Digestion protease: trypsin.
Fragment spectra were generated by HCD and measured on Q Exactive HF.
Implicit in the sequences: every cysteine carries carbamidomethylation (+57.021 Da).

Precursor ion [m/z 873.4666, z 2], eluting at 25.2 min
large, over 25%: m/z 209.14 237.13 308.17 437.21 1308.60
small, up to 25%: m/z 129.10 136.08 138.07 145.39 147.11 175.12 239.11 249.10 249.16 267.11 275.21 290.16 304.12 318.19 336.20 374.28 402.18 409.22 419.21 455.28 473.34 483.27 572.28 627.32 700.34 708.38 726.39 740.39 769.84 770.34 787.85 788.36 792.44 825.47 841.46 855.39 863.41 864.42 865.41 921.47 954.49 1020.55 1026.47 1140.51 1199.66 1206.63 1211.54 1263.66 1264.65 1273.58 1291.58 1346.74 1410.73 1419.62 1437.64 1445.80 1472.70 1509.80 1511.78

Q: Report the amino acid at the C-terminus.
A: K = lysine.

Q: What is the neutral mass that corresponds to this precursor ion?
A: Neutral mass: 1744.919 Da; formula: (m/z − 1.00728) × 2.

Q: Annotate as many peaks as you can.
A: 147.11 is y1; 275.21 is y2; 374.28 is y3; 473.34 is y4; 792.44 is y7; 921.47 is y8; 1020.55 is y9; 1263.66 is y12; 1410.73 is y13; 1509.80 is y14; 237.13 is b2; 336.20 is b3; 483.27 is b4; 627.32 is b6; 726.39 is b7; 1273.58 is b12; 129.10 is y1-H2O; 1199.66 is y12-CH4SO; 1445.80 is y14-CH4SO; 318.19 is b3-H2O; 708.38 is b7-H2O; 209.14 is a2; 455.28 is a4; 841.46 is precursor-CH4SO++

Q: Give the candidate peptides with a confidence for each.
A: HVVFGSVVEGM[+15.9949]DVVKK (very high)

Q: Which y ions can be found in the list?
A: y1, y2, y3, y4, y7, y8, y9, y12, y13 and y14.

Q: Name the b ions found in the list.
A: b2, b3, b4, b6, b7 and b12.